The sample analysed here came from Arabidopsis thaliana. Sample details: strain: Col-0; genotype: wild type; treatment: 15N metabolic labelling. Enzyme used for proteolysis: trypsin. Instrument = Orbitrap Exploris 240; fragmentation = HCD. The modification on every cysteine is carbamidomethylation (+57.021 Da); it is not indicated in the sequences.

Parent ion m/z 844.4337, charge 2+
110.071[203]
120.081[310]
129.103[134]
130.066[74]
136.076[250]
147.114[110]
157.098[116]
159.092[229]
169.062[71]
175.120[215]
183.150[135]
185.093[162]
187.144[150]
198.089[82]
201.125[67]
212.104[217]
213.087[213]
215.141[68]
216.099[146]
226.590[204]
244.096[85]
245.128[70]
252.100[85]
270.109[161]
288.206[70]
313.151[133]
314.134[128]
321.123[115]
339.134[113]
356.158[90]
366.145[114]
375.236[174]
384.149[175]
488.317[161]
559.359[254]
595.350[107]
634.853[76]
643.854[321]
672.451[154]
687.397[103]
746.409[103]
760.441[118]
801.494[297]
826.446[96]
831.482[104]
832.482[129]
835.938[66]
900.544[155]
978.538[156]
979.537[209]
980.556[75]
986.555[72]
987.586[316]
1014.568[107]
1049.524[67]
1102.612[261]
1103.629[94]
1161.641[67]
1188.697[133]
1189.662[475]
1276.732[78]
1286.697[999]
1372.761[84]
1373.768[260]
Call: EGTNPSDSVELALSLR
Assignment confidence: very strong
PTMs: none
Formula: C70H118N20O28
Calculated mass: 1686.8424 Da
Error: +6.2 ppm
Matched intensity: 51%
Bonds covered: 12 of 15
Measured neutral mass: 1686.853 Da
Peak assignments: y1 175.120, y2 288.206, y3 375.236, y4 488.317, y5 559.359, y6 672.451, y7 801.494, y8 900.544, y9 987.586, y10 1102.612, y11 1189.662, y12 1286.697, y12++ 643.854, y12-H2O++ 634.853, b2-H2O 169.062, b3-H2O 270.109, b4-H2O 384.149, int(PS-CO) 157.098, int(PS) 185.093, int(TN-H2O) 198.089, int(LS) 201.125, int(NP) 212.104, int(TN) 216.099, int(TNP) 313.151